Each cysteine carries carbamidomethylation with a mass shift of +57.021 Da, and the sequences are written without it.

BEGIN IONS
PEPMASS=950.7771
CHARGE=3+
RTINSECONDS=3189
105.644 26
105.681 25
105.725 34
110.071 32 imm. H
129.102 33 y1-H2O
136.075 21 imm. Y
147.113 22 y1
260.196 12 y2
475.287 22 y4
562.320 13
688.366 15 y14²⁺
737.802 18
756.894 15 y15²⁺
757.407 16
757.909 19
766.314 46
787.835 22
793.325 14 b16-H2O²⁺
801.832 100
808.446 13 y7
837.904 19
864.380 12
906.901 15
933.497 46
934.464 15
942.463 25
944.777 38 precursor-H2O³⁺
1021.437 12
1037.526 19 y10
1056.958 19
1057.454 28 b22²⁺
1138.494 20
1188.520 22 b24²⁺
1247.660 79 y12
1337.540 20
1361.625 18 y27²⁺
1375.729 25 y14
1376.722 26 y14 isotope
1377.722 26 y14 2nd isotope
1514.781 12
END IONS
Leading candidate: KADGSSYEAN(-nh3)CATHGAPLGGDAYVNTIK (prob. 0.30)

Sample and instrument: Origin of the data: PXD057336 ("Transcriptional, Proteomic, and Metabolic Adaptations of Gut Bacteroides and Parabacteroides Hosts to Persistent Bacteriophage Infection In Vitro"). The sample was digested using trypsin. Measured on Orbitrap Exploris 480 (HCD).